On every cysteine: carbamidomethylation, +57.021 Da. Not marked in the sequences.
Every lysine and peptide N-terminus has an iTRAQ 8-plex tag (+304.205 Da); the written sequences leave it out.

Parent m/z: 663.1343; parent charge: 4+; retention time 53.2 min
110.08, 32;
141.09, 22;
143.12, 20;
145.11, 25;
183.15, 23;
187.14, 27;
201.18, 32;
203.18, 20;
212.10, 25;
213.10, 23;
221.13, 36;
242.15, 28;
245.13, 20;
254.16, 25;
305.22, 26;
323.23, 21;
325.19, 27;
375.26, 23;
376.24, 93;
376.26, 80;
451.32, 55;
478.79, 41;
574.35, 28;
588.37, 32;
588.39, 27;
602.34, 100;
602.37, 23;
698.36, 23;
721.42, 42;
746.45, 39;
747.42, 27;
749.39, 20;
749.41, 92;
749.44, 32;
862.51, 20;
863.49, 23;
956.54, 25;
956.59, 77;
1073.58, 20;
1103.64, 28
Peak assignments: {"b1+": 376.24, "y1+": 451.32, "y6++": 478.79, "a3+": 574.35, "y2+": 588.37, "b3+": 602.34, "y4+": 746.45, "b4+": 749.41, "b5+": 862.51, "y6+": 956.59, "b7-H2O+": 1073.58, "y7+": 1103.64}
Ranked matches:
  APEFLQTLAAVTFPLGTHK, probability 99%
PTMs: only the fixed ones
Formula: C110[13C]14H197N29[15N]2O32
Calculated mass: 2648.5151 Da
Matched intensity: 45%
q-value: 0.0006
Source protein: WDFY family member 4 (WDFY4, A0ABI7WG71)
Protein positions: 1818-1836
Taxon: Felis catus
Residues the ladder does not order: P2-E3, Q6-T12, P14-L15, G16-T17

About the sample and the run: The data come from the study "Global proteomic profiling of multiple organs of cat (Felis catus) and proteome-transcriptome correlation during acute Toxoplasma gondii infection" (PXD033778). The biological material was derived from Felis catus. Sample conditions: time: 7 days post-infection. Peptides were produced with trypsin as the protease. Spectra from TripleTOF 5600.